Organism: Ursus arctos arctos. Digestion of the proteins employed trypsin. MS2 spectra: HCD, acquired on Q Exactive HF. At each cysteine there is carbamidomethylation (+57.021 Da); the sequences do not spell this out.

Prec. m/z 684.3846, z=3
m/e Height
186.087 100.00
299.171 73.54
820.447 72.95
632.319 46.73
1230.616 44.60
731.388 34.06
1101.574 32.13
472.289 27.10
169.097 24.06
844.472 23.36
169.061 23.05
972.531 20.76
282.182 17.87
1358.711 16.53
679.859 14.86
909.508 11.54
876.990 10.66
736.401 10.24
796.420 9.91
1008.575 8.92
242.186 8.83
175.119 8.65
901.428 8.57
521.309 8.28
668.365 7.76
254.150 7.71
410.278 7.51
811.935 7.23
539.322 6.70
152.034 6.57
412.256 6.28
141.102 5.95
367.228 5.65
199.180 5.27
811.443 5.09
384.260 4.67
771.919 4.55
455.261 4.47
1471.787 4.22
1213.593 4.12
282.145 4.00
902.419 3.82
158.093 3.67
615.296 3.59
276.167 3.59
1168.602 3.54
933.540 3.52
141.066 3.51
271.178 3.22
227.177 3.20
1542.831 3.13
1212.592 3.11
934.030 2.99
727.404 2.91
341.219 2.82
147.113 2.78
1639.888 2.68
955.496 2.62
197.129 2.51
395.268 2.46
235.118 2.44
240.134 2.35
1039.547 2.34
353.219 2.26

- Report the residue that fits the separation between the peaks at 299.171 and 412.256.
  gap=113.085; residue=leucine or isoleucine (L/I); residue mass=113.084

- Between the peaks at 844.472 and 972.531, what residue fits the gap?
  Gap: 128.059 | Match: glutamine (Q) | Residue mass: 128.059

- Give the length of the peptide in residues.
  The peptide has 18 residues.

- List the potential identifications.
  1. GQLLPALKEEQLVCPVTR (confidence 99%)

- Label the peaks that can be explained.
  175.119 = y1, 276.167 = y2, 472.289 = y4, 632.319 = y5, 731.388 = y6, 844.472 = y7, 972.531 = y8, 1101.574 = y9, 1230.616 = y10, 1358.711 = y11, 679.859 = y11 2+, 1471.787 = y12, 736.401 = y12 2+, 1542.831 = y13, 771.919 = y13 2+, 1639.888 = y14, 820.447 = y14 2+, 876.990 = y15 2+, 186.087 = b2, 299.171 = b3, 412.256 = b4, 455.261 = y4-NH3, 615.296 = y5-NH3, 955.496 = y8-NH3, 1213.593 = y10-NH3, 811.443 = y14-H2O 2+, 811.935 = y14-NH3 2+, 169.061 = b2-NH3, 282.145 = b3-NH3, 158.093 = a2, 271.178 = a3, 384.260 = a4, 141.102 = int. PA-CO, 169.097 = int. PA, 197.129 = int. PV, 199.180 = int. LL-CO, 227.177 = int. LL, 242.186 = int. LK, 282.182 = int. LPA, 341.219 = int. QLV, 395.268 = int. LLPA, 410.278 = int. PALK, 539.322 = int. PALKE, 668.365 = int. PALKEE

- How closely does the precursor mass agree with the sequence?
  That is an error of +3.6 ppm, since the calculated m/z is 684.3821.